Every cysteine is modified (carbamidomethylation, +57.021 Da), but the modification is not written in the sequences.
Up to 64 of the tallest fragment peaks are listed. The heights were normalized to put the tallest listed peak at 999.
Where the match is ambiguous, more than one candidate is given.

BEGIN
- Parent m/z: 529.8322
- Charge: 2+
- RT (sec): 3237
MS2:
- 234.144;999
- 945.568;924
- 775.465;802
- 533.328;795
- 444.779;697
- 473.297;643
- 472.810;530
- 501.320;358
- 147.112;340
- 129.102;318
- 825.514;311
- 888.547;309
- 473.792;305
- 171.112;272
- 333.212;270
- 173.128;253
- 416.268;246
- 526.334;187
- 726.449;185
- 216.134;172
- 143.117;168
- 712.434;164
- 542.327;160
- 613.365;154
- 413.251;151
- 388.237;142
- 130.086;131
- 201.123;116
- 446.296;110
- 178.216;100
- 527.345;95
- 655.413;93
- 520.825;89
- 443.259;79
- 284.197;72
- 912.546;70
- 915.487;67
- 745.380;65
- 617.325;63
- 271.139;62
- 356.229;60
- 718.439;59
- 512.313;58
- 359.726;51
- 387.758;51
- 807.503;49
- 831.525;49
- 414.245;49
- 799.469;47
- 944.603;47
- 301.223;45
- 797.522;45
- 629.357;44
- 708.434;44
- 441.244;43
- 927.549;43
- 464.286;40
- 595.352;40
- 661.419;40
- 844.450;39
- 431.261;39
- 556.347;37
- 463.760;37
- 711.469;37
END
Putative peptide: LGLK[+114.0429]SLVSK, 75%; alternatively LGIK[+114.0429]SLVSK, 25%
Measured neutral mass: 1057.650 Da
Explained peaks for the leading candidate:
- y1-H2O, 129.102
- y1-NH3, 130.086
- a2, 143.117
- y1, 147.112
- b2, 171.112
- SL-CO internal, 173.128
- SL internal, 201.123
- y2-H2O, 216.134
- y2, 234.144
- b3, 284.197
- y3, 333.212
- LK[+114.0429] internal, 356.229
- y6^2+, 388.237
- GLK[+114.0429] internal, 413.251
- LK[+114.0429]S internal, 443.259
- y7^2+, 444.779
- y4, 446.296
- y8-H2O^2+, 464.286
- precursor-H2O^2+, 520.825
- b4, 526.334
- y5, 533.328
- K[+114.0429]SLV internal, 542.327
- LK[+114.0429]SL internal, 556.347
- b5-H2O, 595.352
- b5, 613.365
- b6-H2O, 708.434
- b6, 726.449
- y6, 775.465
- a7, 797.522
- b7-H2O, 807.503
- b7, 825.514
- y7, 888.547
- b8, 912.546
- y8, 945.568

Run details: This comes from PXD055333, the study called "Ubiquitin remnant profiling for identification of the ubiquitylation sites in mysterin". The origin of the sample is Homo sapiens. Sample conditions: strain: HEK293T; material: cells; genotype: mysterin RZ finger mutant (H4509A) overexpression; extract: K-ε-GG ubiquitin remnant peptide enrichment. Digestion enzyme: trypsin. Acquisition: HCD on Orbitrap Fusion Lumos.